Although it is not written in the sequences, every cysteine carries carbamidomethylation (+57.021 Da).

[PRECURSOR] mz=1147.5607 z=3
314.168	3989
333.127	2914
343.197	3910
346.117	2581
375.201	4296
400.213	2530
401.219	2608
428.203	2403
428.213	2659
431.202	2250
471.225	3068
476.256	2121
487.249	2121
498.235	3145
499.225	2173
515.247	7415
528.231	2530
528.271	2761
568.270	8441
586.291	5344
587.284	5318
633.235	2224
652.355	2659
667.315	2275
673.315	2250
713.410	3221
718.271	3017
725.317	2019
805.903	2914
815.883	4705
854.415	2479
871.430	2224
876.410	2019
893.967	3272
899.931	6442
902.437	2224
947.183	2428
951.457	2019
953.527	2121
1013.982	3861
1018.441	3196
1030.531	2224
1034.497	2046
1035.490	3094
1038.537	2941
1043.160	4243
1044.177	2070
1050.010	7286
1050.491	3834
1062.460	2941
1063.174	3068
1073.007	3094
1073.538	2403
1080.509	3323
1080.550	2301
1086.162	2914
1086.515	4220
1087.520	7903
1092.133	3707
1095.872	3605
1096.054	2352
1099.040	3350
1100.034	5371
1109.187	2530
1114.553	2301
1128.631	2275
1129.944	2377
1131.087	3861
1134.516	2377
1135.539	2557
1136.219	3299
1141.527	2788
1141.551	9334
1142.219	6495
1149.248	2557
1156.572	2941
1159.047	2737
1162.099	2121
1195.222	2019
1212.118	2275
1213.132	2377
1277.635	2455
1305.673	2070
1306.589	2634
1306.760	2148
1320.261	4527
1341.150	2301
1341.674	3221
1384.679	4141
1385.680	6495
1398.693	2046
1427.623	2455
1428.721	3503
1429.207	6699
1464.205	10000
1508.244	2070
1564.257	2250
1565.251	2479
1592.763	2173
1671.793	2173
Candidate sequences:
1) LAENSASSEELLVAEVGISDYGDKLNMELSEK - 90%
Mods: none; Elemental formula: C146H238N36O57S; Explained intensity: 21%; Cleavages seen: 11 of 31; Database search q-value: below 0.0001
Matched peaks:
314.168 → b3
428.213 → b4
487.249 → a5
515.247 → b5
568.270 → b6-H2O
586.291 → b6
673.315 → b7
871.430 → y15 2+
899.931 → y16 2+
1013.982 → y18 2+
1018.441 → b10
1099.040 → y20 2+
1141.551 → precursor-H2O 3+
1212.118 → y22 2+
1341.150 → y24 2+
1384.679 → y25 2+
1564.257 → y29 2+

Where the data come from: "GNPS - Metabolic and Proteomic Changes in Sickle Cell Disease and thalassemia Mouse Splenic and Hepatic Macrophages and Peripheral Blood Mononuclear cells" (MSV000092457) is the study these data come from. The specimen is from Mus musculus. The study asks how macrophage metabolism and proteome are reprogrammed in two mouse models of beta-globin disorders: Berkeley sickle cell mice (Berk-ss) and beta-thalassemia mice (Hbbth3/+). Both are compared with background C57BL6/J mice. Spleen macrophages, liver macrophages and peripheral blood mononuclear cells were profiled by metabolomics and proteomics. Protease for the digest: trypsin. The experiment used timsTOF Pro 2 as its mass spectrometer.